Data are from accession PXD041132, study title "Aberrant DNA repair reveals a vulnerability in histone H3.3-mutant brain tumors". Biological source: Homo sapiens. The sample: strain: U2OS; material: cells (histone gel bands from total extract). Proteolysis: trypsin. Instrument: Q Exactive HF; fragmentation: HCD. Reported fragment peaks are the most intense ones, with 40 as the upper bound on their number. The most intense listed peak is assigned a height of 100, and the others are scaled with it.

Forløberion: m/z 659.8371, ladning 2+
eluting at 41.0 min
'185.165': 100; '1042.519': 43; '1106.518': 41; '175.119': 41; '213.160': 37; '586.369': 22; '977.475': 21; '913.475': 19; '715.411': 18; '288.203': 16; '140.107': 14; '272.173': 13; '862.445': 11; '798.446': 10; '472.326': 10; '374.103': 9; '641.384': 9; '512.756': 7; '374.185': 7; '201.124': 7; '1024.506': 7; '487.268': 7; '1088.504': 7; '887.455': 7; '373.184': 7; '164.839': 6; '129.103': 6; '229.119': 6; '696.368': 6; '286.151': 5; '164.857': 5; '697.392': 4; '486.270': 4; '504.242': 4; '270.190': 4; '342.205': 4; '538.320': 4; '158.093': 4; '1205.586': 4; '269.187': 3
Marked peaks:
- 175.119: y_1
- 288.203: y_2
- 472.326: y_3
- 586.369: y_4
- 715.411: y_5
- 862.445: y_6
- 977.475: y_7
- 1106.518: y_8
- 1205.586: y_9
- 213.160: b_2
- 342.205: b_3
- 158.093: y_1-NH3
- 798.446: y_6-CH4SO
- 913.475: y_7-CH4SO
- 1042.519: y_8-CH4SO
- 1088.504: y_8-H2O
- 185.165: a_2
- 201.124: internal VE-CO
- 229.119: internal VE
Peptide: LVEDM(ox)ENK(prop)IR
Match confidence: 90%
Modified residues: oxidation on M5 and propionylation on K8; Error: -0.2 ppm; Explained intensity: 75%; Protein: F-actin-capping protein subunit beta (CAPZB, P47756); Organism: Homo sapiens; Neutral mass: 1317.660 Da; Residues whose order the peaks leave open: none